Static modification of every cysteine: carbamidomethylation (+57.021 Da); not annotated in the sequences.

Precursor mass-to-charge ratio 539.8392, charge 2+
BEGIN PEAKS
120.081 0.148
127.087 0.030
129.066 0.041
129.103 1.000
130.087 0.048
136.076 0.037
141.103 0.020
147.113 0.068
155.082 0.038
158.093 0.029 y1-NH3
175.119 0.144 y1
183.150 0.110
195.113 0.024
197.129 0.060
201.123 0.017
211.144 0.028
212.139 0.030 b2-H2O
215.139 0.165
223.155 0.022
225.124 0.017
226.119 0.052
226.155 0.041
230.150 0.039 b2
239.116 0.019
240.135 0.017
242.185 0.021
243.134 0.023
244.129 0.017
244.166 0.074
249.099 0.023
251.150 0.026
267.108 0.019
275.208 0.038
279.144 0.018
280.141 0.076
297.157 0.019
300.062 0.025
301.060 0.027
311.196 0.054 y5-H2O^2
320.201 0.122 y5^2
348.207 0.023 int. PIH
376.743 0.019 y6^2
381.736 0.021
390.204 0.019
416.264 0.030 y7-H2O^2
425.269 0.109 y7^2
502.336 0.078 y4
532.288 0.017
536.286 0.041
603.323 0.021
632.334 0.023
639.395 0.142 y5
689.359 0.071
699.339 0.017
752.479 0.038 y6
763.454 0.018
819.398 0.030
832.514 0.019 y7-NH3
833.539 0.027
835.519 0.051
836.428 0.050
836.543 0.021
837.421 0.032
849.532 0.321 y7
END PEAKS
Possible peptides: {"TKPIHTIIR": "highly likely"}
Precursor mass error: -1.9 ppm
Cleavages seen: 5 of 8
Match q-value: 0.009

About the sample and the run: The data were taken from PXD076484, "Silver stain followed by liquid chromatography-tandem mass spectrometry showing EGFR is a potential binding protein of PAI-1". Organism: Homo sapiens. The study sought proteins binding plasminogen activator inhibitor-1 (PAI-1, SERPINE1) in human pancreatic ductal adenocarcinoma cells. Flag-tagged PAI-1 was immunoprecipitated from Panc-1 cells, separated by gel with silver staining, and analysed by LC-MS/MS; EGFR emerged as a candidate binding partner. The sample: strain: Panc-1; material: pancreatic ductal adenocarcinoma cells; treatment: pull-down with bait Flag-PAI-1; extract: anti-Flag immunoprecipitate. enzyme=trypsin. How were the spectra acquired? On Q Exactive Plus, using HCD.